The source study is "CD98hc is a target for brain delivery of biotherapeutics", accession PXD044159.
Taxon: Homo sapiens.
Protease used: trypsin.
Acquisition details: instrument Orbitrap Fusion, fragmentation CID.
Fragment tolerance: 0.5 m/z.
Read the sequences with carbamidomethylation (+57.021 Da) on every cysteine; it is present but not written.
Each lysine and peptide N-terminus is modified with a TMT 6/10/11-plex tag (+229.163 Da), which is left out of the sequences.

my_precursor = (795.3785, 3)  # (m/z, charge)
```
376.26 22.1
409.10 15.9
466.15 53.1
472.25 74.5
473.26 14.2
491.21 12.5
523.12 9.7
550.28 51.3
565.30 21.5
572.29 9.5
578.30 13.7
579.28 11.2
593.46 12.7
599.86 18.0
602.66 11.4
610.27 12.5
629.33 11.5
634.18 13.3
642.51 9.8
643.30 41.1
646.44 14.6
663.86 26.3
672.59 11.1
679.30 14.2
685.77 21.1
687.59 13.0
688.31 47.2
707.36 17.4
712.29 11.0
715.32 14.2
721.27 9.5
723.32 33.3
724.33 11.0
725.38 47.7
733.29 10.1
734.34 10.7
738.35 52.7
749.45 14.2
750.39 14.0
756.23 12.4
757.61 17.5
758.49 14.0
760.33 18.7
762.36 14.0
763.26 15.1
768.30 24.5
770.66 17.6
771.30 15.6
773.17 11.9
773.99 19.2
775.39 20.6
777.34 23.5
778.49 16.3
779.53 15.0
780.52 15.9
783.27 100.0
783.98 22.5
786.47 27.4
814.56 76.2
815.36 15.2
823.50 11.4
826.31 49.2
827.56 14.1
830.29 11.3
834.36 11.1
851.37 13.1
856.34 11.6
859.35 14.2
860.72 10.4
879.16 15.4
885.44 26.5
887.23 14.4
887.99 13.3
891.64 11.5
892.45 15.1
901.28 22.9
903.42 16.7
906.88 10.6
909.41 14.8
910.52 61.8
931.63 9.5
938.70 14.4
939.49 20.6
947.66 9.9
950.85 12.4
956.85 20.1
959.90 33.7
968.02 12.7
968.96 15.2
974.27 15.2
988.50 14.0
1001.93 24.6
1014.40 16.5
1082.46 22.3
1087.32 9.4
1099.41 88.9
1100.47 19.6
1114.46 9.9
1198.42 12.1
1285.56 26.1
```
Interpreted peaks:
- y3, 409.10
- y4, 466.15
- y5, 565.30
- y6, 712.29
- y7, 826.31
- y8, 939.49
- y9, 1099.41
- y9²⁺, 550.28
- y10, 1198.42
- y10²⁺, 599.86
- y12²⁺, 685.77
- y14²⁺, 830.29
- y17²⁺, 956.85
- b2, 472.25
- b5, 725.38
- b6, 885.44
- b7, 1014.40
- b10, 1285.56
- b10²⁺, 643.30
- b11²⁺, 723.32
- b14²⁺, 910.52
- b15²⁺, 959.90
- b16²⁺, 988.50
- b5-H2O, 707.36
- b2 isotope, 473.26
- y9 isotope, 1100.47
Shortlist:
#1 EIPGVCEN[Deamidated]GVCINM[Oxidation]VGSFR (high)
Modified residues: deamidation on N8 and oxidation on M14; Molecular formula: C97[13C]4H163N26[15N]O33S3; Calculated mass: 2383.1173 Da; Mass error: -1.5 ppm; Matched intensity: 39%; Cleavages seen: 12 of 18; Source protein: Fibrillin-1 (FBN1, P35555); Location: 1772-1790; Taxon: Homo sapiens; Precursor neutral mass: 2383.114 Da